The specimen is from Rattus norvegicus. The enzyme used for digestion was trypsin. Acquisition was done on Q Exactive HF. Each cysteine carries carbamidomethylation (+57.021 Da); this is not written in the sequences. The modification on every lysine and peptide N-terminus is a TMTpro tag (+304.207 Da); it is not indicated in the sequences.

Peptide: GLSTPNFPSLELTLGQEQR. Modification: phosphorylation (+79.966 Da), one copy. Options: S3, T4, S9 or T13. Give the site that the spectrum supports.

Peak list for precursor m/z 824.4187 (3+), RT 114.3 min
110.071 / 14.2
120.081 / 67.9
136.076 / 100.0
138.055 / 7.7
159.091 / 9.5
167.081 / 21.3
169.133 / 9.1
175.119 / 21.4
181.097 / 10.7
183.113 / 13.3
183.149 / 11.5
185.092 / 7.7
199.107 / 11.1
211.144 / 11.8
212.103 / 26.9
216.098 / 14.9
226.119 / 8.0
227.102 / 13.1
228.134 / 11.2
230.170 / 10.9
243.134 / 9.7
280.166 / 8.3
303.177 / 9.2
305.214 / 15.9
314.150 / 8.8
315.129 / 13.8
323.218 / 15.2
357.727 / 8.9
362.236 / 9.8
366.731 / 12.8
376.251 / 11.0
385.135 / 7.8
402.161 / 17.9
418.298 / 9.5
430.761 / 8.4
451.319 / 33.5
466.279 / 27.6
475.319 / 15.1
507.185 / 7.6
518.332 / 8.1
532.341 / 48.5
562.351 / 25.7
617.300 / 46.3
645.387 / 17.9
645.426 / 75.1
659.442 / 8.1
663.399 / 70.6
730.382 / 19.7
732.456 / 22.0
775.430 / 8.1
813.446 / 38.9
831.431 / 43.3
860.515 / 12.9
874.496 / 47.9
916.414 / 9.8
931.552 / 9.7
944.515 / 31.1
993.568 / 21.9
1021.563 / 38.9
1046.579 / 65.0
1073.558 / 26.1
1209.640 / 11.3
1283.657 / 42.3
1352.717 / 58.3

A fit to y7+ at 831.431, y8+ at 944.515 and y9+ at 1073.558 is obtained with S9 and not with T13. Checked against b4+ at 663.399, b6+ at 874.496 and b7+ at 1021.563: S9 fits, no fit for T4. S9 fits b4+ at 663.399, b6+ at 874.496 and b7+ at 1021.563; the alternative, S3, fails to. The modification is placed on S9, which gives GLSTPNFPS[Phospho]LELTLGQEQR.

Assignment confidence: confident, 99%
Identified fragments:
ion	m/z
y1+	175.119
y2+	303.177
y5+	617.300
y6+	730.382
y7+	831.431
y8+	944.515
y9+	1073.558
b1+	362.236
b2+	475.319
b3+	562.351
b4+	663.399
b6+	874.496
b7+	1021.563
y12-H3PO4+	1352.717
b4-H2O+	645.387
a7+	993.568
int(GQE)	315.129
int(PS[Phospho]LE)	507.185
immonium F	120.081
tag ion	305.214